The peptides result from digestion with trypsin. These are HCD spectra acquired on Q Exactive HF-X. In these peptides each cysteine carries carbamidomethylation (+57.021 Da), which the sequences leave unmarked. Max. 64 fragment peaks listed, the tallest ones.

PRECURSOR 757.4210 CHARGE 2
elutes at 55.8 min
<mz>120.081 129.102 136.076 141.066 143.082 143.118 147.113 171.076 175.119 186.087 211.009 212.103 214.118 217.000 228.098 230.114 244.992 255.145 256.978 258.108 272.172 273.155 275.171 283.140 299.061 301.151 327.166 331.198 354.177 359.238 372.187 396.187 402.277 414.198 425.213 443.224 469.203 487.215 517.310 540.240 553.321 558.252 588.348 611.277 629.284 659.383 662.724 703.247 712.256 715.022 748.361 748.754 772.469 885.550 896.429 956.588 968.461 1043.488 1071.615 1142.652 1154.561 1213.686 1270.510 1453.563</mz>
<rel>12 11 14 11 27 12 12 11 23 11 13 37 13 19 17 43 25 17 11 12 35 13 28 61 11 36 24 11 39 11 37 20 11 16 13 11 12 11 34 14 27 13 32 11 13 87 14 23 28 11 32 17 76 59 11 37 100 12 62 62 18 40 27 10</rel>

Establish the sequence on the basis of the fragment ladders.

With a charge of 2+, the precursor at m/z 757.4210 amounts to 1512.827 Da as a neutral molecule.

Take water plus a proton (19.018) as the start and read the y series from the C-terminus:
y1 147.113: +128.095 = K
y ion 275.171: +128.058 = a gap (could be Q, or A + G, in either order)
y ion 517.310: +242.139 = a gap (could be E + L/I, or K + N, in either order)
y ion 588.348: +71.038 = A
y ion 659.383: +71.035 = A
y ion 772.469: +113.086 = L/I
y ion 885.550: +113.081 = L/I
y ion 956.588: +71.038 = A
y ion 1071.615: +115.027 = D
y ion 1142.652: +71.037 = A
y ion 1213.686: +71.034 = A
Gap from the last y ion to MH+: 300.15 = residues left unassigned

Reading from the N-terminal end, the b series starts at a proton (1.007):
b2 143.082: +142.075 = a mass that would fit A + A
b3 230.114: +87.032 = S
b4 301.151: +71.037 = A
b5 372.187: +71.036 = A
b6 443.224: +71.037 = A
b7 558.252: +115.028 = D
b8 629.284: +71.032 = A

These steps get as far as [142.075 Da]SAAADALLAA[242.139 Da][128.058 Da]K, leaving the gaps open. Each L may be isoleucine.

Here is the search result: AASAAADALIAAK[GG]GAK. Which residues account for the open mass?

142.075 = AA (calculated 142.074)
242.139 = K[GG] (calculated 242.138)
128.058 = GA (calculated 128.059)
Its calculated mass is 1512.826 Da, and the precursor gives 1512.827.

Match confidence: 99%
Identified fragments: y1+ 147.113, y3+ 275.171, y4+ 517.310, y5+ 588.348, y6+ 659.383, y7+ 772.469, y8+ 885.550, y9+ 956.588, y10+ 1071.615, y11+ 1142.652, y12+ 1213.686, b2+ 143.082, b3+ 230.114, b4+ 301.151, b5+ 372.187, b6+ 443.224, b7+ 558.252, b8+ 629.284, y1-H2O+ 129.102, b3-H2O+ 212.103, b4-H2O+ 283.140, b5-H2O+ 354.177, b6-H2O+ 425.213, b7-H2O+ 540.240, b8-H2O+ 611.277, a4+ 273.155, AAA internal 214.118, AAD internal 258.108